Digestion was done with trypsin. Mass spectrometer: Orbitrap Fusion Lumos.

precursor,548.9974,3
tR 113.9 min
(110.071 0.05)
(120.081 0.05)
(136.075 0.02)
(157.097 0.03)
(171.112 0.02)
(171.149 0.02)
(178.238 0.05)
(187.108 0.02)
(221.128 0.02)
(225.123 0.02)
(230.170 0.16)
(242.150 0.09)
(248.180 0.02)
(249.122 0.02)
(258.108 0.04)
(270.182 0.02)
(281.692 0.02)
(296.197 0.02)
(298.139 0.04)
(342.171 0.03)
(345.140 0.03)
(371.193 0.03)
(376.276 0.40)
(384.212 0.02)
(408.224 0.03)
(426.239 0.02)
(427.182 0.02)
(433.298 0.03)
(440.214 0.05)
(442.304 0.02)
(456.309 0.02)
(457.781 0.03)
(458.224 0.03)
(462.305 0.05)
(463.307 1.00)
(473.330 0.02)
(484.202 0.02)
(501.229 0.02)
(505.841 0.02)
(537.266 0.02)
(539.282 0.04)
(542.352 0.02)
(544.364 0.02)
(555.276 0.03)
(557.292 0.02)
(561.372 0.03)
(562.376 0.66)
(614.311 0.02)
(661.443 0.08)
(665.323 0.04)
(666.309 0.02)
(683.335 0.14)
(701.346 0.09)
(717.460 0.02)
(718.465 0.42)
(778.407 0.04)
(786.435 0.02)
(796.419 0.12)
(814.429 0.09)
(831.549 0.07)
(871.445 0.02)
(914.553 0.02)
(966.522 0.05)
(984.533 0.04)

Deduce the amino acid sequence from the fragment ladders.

For precursor m/z 548.9974 and charge 3+: neutral mass 1643.970 Da.

Take water plus a proton (19.018) as the start and read the y series from the C-terminus:
y1 376.276: +357.258 = K(+229.16)
y2 463.307: +87.031 = S
y3 562.376: +99.069 = V
y4 661.443: +99.067 = V
y5 718.465: +57.022 = G
y6 831.549: +113.084 = L/I
Subtracting the last y ion from MH+: 813.43 = an unresolved gap

Beginning at a proton (1.007), read the b ions from the N-terminus:
b2 242.150: +241.143 = perhaps L/I + Q (order unknown)
b3 371.193: +129.043 = E
b4 458.224: +87.031 = S
b5 557.292: +99.068 = V
b6 614.311: +57.019 = G
b7 701.346: +87.035 = S
b8 814.429: +113.083 = L/I
b10 984.533: +170.104 = perhaps A + V, or G + L/I (order unknown)

So far the sequence reads {241.143}ESVGSLLGVVSK(+229.16), with masses in place of the unread parts. Each L may be isoleucine.

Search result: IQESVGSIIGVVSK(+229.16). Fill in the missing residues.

241.143 Da is IQ, whose residues add up to 241.143.
Peptide mass: 1643.966 Da (calculated).

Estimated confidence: confident, 99%
Peaks accounted for: 376.276 is y1 | 463.307 is y2 | 562.376 is y3 | 281.692 is y3^2 | 661.443 is y4 | 718.465 is y5 | 831.549 is y6 | 242.150 is b2 | 371.193 is b3 | 458.224 is b4 | 557.292 is b5 | 614.311 is b6 | 701.346 is b7 | 814.429 is b8 | 984.533 is b10 | 544.364 is y3-H2O | 225.123 is b2-NH3 | 440.214 is b4-H2O | 539.282 is b5-H2O | 683.335 is b7-H2O | 796.419 is b8-H2O | 966.522 is b10-H2O | 786.435 is a8 | 157.097 is int(VG) | 171.112 is int(IG) | 187.108 is int(SV) | 258.108 is int(QE) | 270.182 is int(IGV) | 345.140 is int(QES) | 230.170 is tag ion